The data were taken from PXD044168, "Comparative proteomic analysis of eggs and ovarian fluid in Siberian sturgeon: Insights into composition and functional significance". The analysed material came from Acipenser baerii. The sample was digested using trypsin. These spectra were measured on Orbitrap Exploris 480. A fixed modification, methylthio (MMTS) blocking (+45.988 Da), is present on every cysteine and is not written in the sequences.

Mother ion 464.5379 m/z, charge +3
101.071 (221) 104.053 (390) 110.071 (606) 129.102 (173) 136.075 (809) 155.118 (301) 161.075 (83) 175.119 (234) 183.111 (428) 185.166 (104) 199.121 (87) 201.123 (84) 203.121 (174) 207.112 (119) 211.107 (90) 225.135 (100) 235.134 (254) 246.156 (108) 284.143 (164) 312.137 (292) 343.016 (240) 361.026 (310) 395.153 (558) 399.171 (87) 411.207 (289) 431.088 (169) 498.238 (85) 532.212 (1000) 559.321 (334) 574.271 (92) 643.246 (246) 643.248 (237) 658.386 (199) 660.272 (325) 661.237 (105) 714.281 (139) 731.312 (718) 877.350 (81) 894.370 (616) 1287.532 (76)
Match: D[Dehydrated]IGMVYAQHCAR
How sure: 0.85
PTMs: dehydration on D1; Elemental formula: C58H90N18O16S3; Source protein: Vitellogenin (EOD39_12989, A0A662YPP2); Residues: 191-202; Neutral mass: 1390.592 Da; Stretches of unproven order: D1-I2, G3-M4
Fragment annotation:
y1+ +R 175.12
y2+ +A 246.16
y3+ +C 395.15
y4+ +H 532.21
y5+ +Q 660.27
y6+ +A 731.31
y7+ +Y 894.37
b2+ +D[Dehydrated]I 211.11
b4+ +GM 399.17
b5+ +V 498.24
y5-NH3+ 643.25
y6-NH3+ 714.28
y7-NH3+ 877.35
a2+ 183.11
immonium Q 101.07
immonium M 104.05
immonium H 110.07
immonium Y 136.08